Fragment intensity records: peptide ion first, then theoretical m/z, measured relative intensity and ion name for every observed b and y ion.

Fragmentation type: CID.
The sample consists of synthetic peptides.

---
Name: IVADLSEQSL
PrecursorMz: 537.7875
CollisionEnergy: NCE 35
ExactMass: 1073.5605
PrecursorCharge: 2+
m_z: [961.484, 943.473, 862.415, 856.441, 791.378, 728.383, 676.351, 599.340, 563.267, 512.308, 476.235, 399.224, 347.193, 284.197, 219.134, 213.160]
abundance: [21, 330, 67, 413, 160, 183, 147, 430, 1000, 886, 367, 227, 134, 89, 218, 136]
ann: ["y9+", "b9+", "y8+", "b8+", "y7+", "b7+", "y6+", "b6+", "y5+", "b5+", "y4+", "b4+", "y3+", "b3+", "y2+", "b2+"]

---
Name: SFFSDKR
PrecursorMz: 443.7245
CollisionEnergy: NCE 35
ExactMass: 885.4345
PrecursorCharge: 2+
m_z: [799.410, 712.330, 652.341, 584.235, 505.273, 469.208, 418.241, 400.208, 382.176, 326.674, 303.214, 253.140, 235.108, 175.119]
abundance: [4, 8, 1000, 283, 378, 21, 71, 119, 118, 733, 965, 8, 271, 88]
ann: ["y6+", "b6+", "y5+", "b5+", "y4+", "b4+", "y3+", "y6++", "b3+", "y5++", "y2+", "y4++", "b2+", "y1+"]

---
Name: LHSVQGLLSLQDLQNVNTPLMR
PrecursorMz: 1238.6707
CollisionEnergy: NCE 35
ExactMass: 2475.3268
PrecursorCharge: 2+
m_z: [1961.045, 1912.032, 1859.997, 1855.011, 1745.954, 1741.927, 1646.886, 1628.842, 1541.810, 1532.843, 1428.726, 1404.785, 1300.668, 1291.700, 1185.641, 1182.129, 1176.674, 1151.615, 1113.599, 1086.095, 1072.557, 1070.083, 1048.615, 1020.549, 956.520, 944.498, 935.531, 930.502, 848.499, 830.455, 814.925, 771.409, 735.415, 731.387, 646.354, 622.331, 617.344, 565.309, 516.296, 437.251, 419.243]
abundance: [366, 289, 267, 76, 545, 558, 107, 1000, 347, 365, 586, 302, 509, 467, 692, 212, 363, 11, 41, 20, 373, 53, 294, 68, 5, 575, 182, 4, 476, 433, 14, 9, 222, 652, 3, 72, 200, 75, 461, 11, 69]
ann: ["b18+", "y17+", "b17+", "y16+", "b16+", "y15+", "b15+", "y14+", "y13+", "b14+", "y12+", "b13+", "y11+", "b12+", "y10+", "y21++", "b11+", "b21++", "y20++", "b20++", "y9+", "y19++", "b10+", "y18++", "y17++", "y8+", "b9+", "b17++", "b8+", "y7+", "y14++", "y13++", "b7+", "y6+", "b12++", "b6+", "y5+", "b5+", "y4+", "b4+", "y3+"]

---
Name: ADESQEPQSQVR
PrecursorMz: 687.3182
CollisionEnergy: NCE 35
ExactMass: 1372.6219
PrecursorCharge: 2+
m_z: [1302.592, 1199.517, 1187.565, 1100.449, 1058.522, 972.391, 971.490, 885.358, 843.432, 757.300, 714.389, 660.247, 617.337, 594.286, 531.205, 529.765, 489.278, 486.249, 403.146, 402.246, 316.114, 274.187, 187.071]
abundance: [1, 75, 1, 54, 65, 67, 68, 65, 332, 8, 1000, 460, 17, 32, 118, 42, 116, 12, 38, 47, 25, 52, 1]
ann: ["y11+", "b11+", "y10+", "b10+", "y9+", "b9+", "y8+", "b8+", "y7+", "b7+", "y6+", "b6+", "y5+", "y10++", "b5+", "y9++", "y4+", "y8++", "b4+", "y3+", "b3+", "y2+", "b2+"]

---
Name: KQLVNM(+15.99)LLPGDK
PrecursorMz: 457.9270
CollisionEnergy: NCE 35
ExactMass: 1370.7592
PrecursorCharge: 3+
m_z: [956.560, 903.460, 843.476, 789.417, 730.392, 642.382, 622.339, 613.334, 583.356, 558.310, 529.298, 527.310, 501.768, 478.784, 469.313, 452.234, 422.241, 416.214, 395.212, 370.245, 365.699, 321.695, 319.161, 292.182, 265.153, 262.140, 257.161, 235.160, 208.611, 160.084, 147.113, 129.084]
abundance: [20, 2, 56, 8, 60, 198, 17, 10, 53, 19, 411, 10, 43, 468, 83, 60, 382, 1000, 72, 27, 294, 15, 11, 5, 44, 19, 7, 2, 70, 1, 7, 8]
ann: ["b8+", "y8+", "b7+", "y7+", "b6+", "y6+", "y11++", "b11++", "b5+", "y10++", "y5+", "b9++", "y9++", "b8++", "b4+", "y8++", "b7++", "y4+", "y7++", "b3+", "b6++", "y6++", "y3+", "b5++", "y5++", "y2+", "b2+", "b4++", "y4++", "y3++", "y1+", "b2++"]

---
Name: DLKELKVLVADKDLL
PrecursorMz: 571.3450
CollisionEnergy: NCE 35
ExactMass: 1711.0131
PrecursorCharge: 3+
m_z: [1355.814, 1352.815, 1226.772, 1224.720, 1113.688, 1109.693, 1038.656, 985.593, 939.587, 886.524, 826.503, 790.967, 773.440, 742.458, 734.424, 727.435, 678.411, 676.911, 674.372, 613.890, 612.864, 603.335, 599.340, 557.348, 555.350, 519.832, 493.300, 488.308, 486.256, 470.297, 443.766, 413.755, 387.224, 364.221, 360.213, 357.213, 337.690, 300.174, 245.186, 229.118, 179.110]
abundance: [1, 1, 6, 16, 2, 7, 25, 55, 59, 208, 167, 560, 792, 304, 274, 257, 403, 226, 1000, 173, 181, 285, 406, 90, 75, 110, 71, 89, 118, 274, 60, 231, 43, 29, 6, 52, 13, 6, 40, 92, 3]
ann: ["y12+", "b12+", "y11+", "b11+", "y10+", "b10+", "b9+", "y9+", "b8+", "y8+", "b7+", "b14++", "y7+", "y13++", "b13++", "b6+", "y12++", "b12++", "y6+", "y11++", "b11++", "y5+", "b5+", "y10++", "b10++", "b9++", "y9++", "y4+", "b4+", "b8++", "y8++", "b7++", "y7++", "b6++", "y3+", "b3+", "y6++", "b5++", "y2+", "b2+", "b3++"]

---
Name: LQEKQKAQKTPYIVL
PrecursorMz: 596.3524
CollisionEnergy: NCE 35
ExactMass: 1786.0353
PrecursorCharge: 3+
m_z: [1416.857, 1183.679, 1160.704, 1082.632, 1032.609, 961.572, 954.537, 837.483, 833.513, 828.478, 826.478, 778.943, 773.454, 755.441, 722.401, 708.932, 705.418, 644.885, 640.870, 627.346, 604.370, 541.819, 516.808, 507.318, 499.287, 481.289, 477.772, 417.260, 413.743, 378.224, 371.193, 344.254, 314.177, 250.147, 242.150, 231.170]
abundance: [1, 7, 1, 2, 7, 9, 19, 40, 12, 401, 11, 1000, 131, 33, 182, 76, 11, 12, 8, 16, 7, 37, 9, 7, 19, 3, 30, 1, 19, 9, 21, 3, 1, 1, 48, 115]
ann: ["y12+", "b10+", "y10+", "b9+", "y9+", "y8+", "b8+", "y14++", "y7+", "b14++", "b7+", "b13++", "y13++", "b6+", "b12++", "y12++", "y6+", "y11++", "b11++", "b5+", "y5+", "b9++", "y9++", "y4+", "b4+", "y8++", "b8++", "y7++", "b7++", "b6++", "b3+", "y3+", "b5++", "b4++", "b2+", "y2+"]

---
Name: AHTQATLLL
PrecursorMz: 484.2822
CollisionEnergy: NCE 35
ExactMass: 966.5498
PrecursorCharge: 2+
m_z: [836.462, 759.461, 723.378, 658.413, 610.294, 530.355, 509.247, 459.318, 438.210, 418.735, 362.193, 358.270, 310.151, 305.651, 255.127, 245.186, 209.103]
abundance: [180, 4, 325, 2, 45, 6, 23, 19, 13, 1000, 107, 31, 2, 1, 1, 122, 2]
ann: ["b8+", "y7+", "b7+", "y6+", "b6+", "y5+", "b5+", "y4+", "b4+", "b8++", "b7++", "y3+", "b3+", "b6++", "b5++", "y2+", "b2+"]

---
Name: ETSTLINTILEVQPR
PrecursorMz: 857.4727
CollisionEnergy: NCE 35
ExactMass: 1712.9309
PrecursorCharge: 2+
m_z: [1584.896, 1539.826, 1483.848, 1442.774, 1396.816, 1314.715, 1295.768, 1215.647, 1182.684, 1086.604, 1069.600, 973.520, 955.557, 860.436, 854.509, 792.951, 759.388, 742.428, 741.425, 698.912, 648.388, 645.345, 628.341, 535.304, 532.261, 499.299, 478.282, 419.177, 400.230, 272.172]
abundance: [3, 18, 10, 762, 24, 689, 88, 195, 604, 266, 976, 227, 559, 13, 6, 49, 67, 264, 1000, 12, 12, 122, 786, 4, 115, 440, 17, 12, 850, 488]
ann: ["y14+", "b14+", "y13+", "b13+", "y12+", "b12+", "y11+", "b11+", "y10+", "b10+", "y9+", "b9+", "y8+", "b8+", "y7+", "y14++", "b7+", "y13++", "y6+", "y12++", "y11++", "b6+", "y5+", "y9++", "b5+", "y4+", "y8++", "b4+", "y3+", "y2+"]

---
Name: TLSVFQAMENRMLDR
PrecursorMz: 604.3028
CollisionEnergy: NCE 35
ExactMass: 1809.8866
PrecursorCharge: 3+
m_z: [1263.593, 1121.530, 1007.487, 933.457, 878.444, 818.895, 804.414, 798.885, 761.381, 755.369, 747.404, 705.834, 632.300, 568.271, 548.308, 534.270, 532.752, 467.232, 403.230, 402.711, 401.239, 345.689, 302.171, 290.146, 267.639, 215.139, 202.119, 175.119]
abundance: [1, 1, 2, 1, 3, 2, 4, 1000, 7, 74, 3, 101, 54, 22, 9, 9, 21, 22, 5, 11, 12, 3, 10, 1, 1, 68, 1, 4]
ann: ["y10+", "b10+", "b9+", "y7+", "b8+", "b14++", "y6+", "y13++", "b13++", "y12++", "b7+", "y11++", "y10++", "y9++", "b5+", "y4+", "y8++", "y7++", "y3+", "y6++", "b4+", "y5++", "b3+", "y2+", "y4++", "b2+", "y3++", "y1+"]

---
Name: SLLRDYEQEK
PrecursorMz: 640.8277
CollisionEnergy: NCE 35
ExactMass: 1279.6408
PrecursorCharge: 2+
m_z: [1193.616, 1134.543, 1080.532, 1005.500, 967.448, 877.441, 811.347, 748.399, 696.320, 597.312, 585.336, 567.775, 540.770, 533.257, 503.254, 484.228, 470.309, 439.224, 406.177, 404.214, 374.703, 348.664, 314.207, 293.171, 276.155, 201.123]
abundance: [1, 783, 63, 701, 45, 1000, 132, 208, 527, 41, 659, 90, 145, 68, 29, 23, 132, 30, 1, 120, 4, 3, 14, 10, 101, 37]
ann: ["y9+", "b9+", "y8+", "b8+", "y7+", "b7+", "y6+", "b6+", "y5+", "y9++", "b5+", "b9++", "y8++", "y4+", "b8++", "y7++", "b4+", "b7++", "y6++", "y3+", "b6++", "y5++", "b3+", "b5++", "y2+", "b2+"]